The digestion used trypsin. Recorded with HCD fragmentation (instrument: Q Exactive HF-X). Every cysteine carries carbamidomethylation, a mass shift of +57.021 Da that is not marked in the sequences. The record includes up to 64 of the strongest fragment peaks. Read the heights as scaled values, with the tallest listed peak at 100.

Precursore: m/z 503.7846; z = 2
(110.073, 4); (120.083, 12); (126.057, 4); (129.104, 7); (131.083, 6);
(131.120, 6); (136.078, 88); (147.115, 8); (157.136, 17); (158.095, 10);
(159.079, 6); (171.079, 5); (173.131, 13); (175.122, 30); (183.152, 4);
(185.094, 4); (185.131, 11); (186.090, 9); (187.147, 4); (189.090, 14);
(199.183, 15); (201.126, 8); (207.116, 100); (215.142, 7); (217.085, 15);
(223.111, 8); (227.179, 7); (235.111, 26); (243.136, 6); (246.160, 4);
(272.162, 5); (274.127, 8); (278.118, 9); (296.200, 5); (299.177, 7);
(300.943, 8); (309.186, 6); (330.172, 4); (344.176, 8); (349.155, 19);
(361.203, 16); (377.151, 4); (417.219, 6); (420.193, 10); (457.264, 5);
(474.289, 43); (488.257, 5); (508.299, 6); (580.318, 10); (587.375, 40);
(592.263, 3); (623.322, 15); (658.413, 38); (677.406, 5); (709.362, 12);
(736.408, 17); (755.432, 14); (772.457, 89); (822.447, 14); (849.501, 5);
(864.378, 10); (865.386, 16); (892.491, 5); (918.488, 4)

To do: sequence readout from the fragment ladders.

Since the precursor at m/z 503.7846 has charge 2+, its neutral mass is 1005.555 Da.

y fragments, read from the C-terminus, starting with one water and one proton (19.018):
y1 175.122: +156.104 = R
y2 361.203: +186.081 = W
y3 474.289: +113.086 = L/I
y4 587.375: +113.086 = L/I
y5 658.413: +71.038 = A
y6 772.457: +114.044 = N
From: last y ion; to: whole peptide (MH+); difference: 234.10 = a gap that may be A + Y, or F + S, or H + P (this step gives no order)

Here is the b series, read from the N-terminus and starting from a proton (1.007):
b2 235.111: +234.104 = a gap that may be A + Y, or F + S, or H + P (this step gives no order)
b3 349.155: +114.044 = N
b4 420.193: +71.038 = A

That gives (234.104 Da)NALLWR; these steps do not settle the rest. L stands for leucine or isoleucine, which have the same mass.

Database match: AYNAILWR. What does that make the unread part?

The gap of 234.104 is AY, calculated 234.100.
The whole peptide comes to 1005.540 Da, against 1005.555 measured.

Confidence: confident, 99%
Labelled peaks: 136.08 -> imm. Y, 157.14 -> internal AI-CO, 158.10 -> y1-NH3, 175.12 -> y1, 185.13 -> internal AI, 186.09 -> internal NA, 199.18 -> internal IL-CO, 207.12 -> a2, 227.18 -> internal IL, 235.11 -> b2, 278.12 -> internal YN, 299.18 -> internal NAI, 344.18 -> y2-NH3, 349.16 -> b3, 361.20 -> y2, 420.19 -> b4, 457.26 -> y3-NH3, 474.29 -> y3, 587.38 -> y4, 658.41 -> y5, 755.43 -> y6-NH3, 772.46 -> y6, 918.49 -> y7-NH3